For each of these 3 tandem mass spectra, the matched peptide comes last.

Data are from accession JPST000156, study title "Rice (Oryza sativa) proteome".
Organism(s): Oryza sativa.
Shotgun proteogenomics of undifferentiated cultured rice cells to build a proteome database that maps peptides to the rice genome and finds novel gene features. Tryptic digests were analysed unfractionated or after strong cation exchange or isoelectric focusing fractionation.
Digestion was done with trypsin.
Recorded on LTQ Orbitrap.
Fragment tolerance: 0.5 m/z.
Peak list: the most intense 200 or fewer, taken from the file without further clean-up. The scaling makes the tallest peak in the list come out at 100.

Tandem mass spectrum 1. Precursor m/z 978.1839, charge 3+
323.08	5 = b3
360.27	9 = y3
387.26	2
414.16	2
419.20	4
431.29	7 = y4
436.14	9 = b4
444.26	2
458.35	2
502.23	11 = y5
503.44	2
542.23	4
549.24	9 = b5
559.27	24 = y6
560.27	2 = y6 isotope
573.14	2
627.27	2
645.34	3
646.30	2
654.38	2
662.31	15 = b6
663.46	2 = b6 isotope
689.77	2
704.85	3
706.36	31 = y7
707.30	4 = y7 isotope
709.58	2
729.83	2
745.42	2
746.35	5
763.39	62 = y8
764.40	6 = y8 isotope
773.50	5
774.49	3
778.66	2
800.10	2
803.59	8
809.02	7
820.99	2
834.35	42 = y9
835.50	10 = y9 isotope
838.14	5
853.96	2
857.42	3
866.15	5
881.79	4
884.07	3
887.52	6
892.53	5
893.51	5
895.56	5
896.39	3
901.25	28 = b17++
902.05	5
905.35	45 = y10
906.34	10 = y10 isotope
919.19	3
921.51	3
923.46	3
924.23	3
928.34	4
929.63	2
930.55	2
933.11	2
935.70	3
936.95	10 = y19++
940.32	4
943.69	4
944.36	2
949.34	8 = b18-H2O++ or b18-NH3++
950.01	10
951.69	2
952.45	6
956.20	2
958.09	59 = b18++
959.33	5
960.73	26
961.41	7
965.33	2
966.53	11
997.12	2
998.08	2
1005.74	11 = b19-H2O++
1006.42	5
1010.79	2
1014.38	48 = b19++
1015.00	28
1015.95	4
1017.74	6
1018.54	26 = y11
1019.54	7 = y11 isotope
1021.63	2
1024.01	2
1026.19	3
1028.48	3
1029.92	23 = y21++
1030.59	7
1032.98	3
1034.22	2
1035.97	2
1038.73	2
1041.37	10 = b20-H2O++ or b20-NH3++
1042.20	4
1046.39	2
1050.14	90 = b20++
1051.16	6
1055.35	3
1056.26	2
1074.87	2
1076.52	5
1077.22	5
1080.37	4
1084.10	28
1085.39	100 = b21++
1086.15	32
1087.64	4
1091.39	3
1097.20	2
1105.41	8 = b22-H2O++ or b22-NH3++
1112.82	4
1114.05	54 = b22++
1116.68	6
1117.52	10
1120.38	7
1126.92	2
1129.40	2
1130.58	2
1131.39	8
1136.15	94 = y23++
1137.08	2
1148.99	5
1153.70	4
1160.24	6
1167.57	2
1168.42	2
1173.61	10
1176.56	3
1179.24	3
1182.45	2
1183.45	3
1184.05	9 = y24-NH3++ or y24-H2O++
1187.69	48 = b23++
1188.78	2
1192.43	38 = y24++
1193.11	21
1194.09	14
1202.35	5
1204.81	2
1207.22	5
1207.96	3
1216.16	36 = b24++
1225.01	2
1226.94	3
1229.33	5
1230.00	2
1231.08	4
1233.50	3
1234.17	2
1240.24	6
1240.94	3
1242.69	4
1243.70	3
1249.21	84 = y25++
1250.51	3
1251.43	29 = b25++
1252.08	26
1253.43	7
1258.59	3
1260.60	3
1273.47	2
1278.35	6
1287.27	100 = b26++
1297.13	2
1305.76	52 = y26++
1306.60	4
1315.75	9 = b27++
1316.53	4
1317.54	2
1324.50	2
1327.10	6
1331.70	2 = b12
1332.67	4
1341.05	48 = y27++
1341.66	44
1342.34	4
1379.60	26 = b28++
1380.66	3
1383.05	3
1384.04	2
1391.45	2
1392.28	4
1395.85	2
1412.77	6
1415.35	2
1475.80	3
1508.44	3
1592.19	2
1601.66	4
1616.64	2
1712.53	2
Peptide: NHAIILPDADRDATLNALIAAGFGAAGQR
Assignment confidence: 99%

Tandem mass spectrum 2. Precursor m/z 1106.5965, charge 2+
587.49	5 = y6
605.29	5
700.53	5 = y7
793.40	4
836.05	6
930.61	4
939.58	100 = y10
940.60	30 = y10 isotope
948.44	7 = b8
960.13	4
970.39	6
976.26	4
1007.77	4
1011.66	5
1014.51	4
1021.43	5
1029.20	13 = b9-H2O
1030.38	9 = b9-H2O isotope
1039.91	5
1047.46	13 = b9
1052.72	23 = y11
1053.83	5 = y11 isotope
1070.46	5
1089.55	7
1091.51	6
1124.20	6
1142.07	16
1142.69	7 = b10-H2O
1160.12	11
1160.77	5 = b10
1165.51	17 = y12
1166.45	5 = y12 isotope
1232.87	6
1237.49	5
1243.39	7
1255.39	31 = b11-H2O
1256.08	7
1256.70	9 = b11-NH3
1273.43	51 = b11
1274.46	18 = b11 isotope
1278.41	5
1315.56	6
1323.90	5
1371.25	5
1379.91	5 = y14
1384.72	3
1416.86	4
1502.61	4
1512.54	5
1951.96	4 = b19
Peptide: SLLTEEC[Carbamidomethyl]DVLIPAALGGVINK
Assignment confidence: 90%

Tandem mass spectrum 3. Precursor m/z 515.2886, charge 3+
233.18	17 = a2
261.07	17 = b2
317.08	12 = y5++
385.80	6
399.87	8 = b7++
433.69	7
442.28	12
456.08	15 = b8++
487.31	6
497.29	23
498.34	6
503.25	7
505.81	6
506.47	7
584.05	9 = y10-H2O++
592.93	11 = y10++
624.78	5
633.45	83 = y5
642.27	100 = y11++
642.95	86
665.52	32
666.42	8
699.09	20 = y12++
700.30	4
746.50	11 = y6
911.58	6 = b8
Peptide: FLVDHSVLPLFEK
Assignment confidence: 90%